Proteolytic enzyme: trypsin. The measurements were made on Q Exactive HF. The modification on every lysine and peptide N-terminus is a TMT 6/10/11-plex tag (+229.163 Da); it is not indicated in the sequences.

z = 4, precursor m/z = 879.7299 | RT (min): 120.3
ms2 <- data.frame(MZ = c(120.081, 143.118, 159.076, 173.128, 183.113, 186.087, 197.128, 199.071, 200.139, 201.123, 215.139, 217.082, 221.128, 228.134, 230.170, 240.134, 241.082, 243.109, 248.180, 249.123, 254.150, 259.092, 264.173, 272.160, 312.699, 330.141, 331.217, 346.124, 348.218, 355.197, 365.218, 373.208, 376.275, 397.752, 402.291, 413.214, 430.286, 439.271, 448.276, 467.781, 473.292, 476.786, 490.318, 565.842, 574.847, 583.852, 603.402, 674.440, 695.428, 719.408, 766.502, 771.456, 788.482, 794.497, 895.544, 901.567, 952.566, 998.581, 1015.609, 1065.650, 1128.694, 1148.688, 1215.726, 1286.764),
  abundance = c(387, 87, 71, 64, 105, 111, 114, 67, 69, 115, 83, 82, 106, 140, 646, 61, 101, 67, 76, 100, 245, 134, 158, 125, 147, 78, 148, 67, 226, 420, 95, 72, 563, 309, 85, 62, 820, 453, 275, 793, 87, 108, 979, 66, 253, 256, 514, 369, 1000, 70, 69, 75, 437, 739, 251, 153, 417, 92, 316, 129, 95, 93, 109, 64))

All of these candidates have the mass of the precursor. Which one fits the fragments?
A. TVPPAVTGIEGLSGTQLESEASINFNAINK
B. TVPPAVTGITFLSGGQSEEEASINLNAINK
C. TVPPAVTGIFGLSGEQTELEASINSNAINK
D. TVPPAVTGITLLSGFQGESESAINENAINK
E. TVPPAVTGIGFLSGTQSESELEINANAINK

Choice B (TVPPAVTGITFLSGGQSEEEASINLNAINK). The counts of b and y ions that match are 12 for A, 17 for B, 12 for C, 12 for D and 12 for E.

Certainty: very high
Peak labels: [(376.275, "y1"), (490.318, "y2"), (603.402, "y3"), (674.440, "y4"), (788.482, "y5"), (901.567, "y6"), (1015.609, "y7"), (1128.694, "y8"), (1215.726, "y9"), (1286.764, "y10"), (331.217, "b1"), (430.286, "b2"), (695.428, "b5"), (794.497, "b6"), (895.544, "b7"), (952.566, "b8"), (1065.650, "b9"), (473.292, "y2-NH3"), (771.456, "y5-NH3"), (998.581, "y7-NH3"), (1148.688, "b10-H2O"), (402.291, "a2"), (766.502, "a6"), (159.076, "internal-TG"), (173.128, "internal-VT-CO"), (183.113, "internal-VT-H2O"), (186.087, "internal-GQ"), (197.128, "internal-VP"), (199.071, "internal-SE-H2O"), (200.139, "internal-IN-CO"), (201.123, "internal-VT"), (215.139, "internal-IT"), (217.082, "internal-SE"), (221.128, "internal-TF-CO"), (228.134, "internal-IN"), (241.082, "internal-EE-H2O"), (243.109, "internal-GGQ"), (249.123, "internal-TF"), (254.150, "internal-AVT-H2O"), (259.092, "internal-EE"), (272.160, "internal-AVT"), (330.141, "internal-SGGQ"), (346.124, "internal-SEE"), (365.218, "internal-VPPA"), (373.208, "internal-TGIT"), (413.214, "internal-NLNA"), (120.081, "imm(F)"), (230.170, "tag ion")]